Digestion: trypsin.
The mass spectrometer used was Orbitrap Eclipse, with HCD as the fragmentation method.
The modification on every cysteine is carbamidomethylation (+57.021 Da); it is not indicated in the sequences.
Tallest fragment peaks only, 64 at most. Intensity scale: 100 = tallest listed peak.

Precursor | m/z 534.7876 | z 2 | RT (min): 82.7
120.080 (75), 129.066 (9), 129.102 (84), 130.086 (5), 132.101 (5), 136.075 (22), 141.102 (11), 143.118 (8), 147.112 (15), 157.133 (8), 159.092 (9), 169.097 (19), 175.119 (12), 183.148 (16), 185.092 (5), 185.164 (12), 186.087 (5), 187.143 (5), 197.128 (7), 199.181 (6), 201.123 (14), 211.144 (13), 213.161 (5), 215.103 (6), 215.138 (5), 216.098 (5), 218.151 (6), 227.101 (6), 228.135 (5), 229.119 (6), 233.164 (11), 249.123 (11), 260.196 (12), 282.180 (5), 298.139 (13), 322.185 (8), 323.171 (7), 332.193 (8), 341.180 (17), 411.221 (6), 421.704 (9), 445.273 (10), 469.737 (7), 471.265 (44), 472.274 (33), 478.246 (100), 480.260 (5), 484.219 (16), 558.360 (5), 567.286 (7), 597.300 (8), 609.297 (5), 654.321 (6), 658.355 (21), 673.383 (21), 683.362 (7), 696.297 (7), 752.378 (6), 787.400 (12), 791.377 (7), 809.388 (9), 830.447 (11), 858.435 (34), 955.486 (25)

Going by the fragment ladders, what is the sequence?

Taking the precursor at m/z 534.7876 with its charge of 2+, we get a neutral mass of 1067.561 Da.

y series, read from the C-terminus, beginning at water plus a proton (19.018):
y1 132.101: +113.083 = L/I
y2 260.196: +128.095 = K
y4 472.274: +212.078 = tentatively D + P, order unknown
y5 658.355: +186.081 = W
y6 787.400: +129.045 = E
y7 858.435: +71.035 = A
y8 955.486: +97.051 = P
Spacing between the final y ion and MH+: 113.08 = L/I

The b-ion series, read from the N-terminus, with a start of 1.007 (one proton):
b2 211.144: +210.137 = tentatively L/I + P, order unknown
b3 282.180: +71.036 = A
b4 411.221: +129.041 = E
b5 597.300: +186.079 = W
b7 809.388: +212.088 = tentatively D + P, order unknown
The last b ion falls 241.17 short of MH+ minus water, which corresponds to tentatively K + L/I, order unknown

Result: LPAEW<212.088>KL, incomplete where a mass is shown. I and L are not distinguished.

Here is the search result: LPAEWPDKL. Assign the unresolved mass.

PD weighs 212.080, for the gap of 212.088.
The peptide's calculated mass is 1067.565 Da.

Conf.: 0.99
Identified fragments: 478.246 y(8)²⁺, 858.435 y(7), 472.274 y(4), 955.486 y(8), 658.355 y(5), 341.180 internal-PDK, 484.219 internal-PAEW, 183.148 a(2), 298.139 internal-PAE, 211.144 b(2), 260.196 y(2), 787.400 y(6), 159.092 Imm-W, 809.388 b(7), 597.300 b(5), 696.297 internal-PAEWPD, 791.377 b(7)-H2O, 469.737 y(8)-NH3²⁺, 411.221 b(4), 282.180 b(3), 132.101 y(1)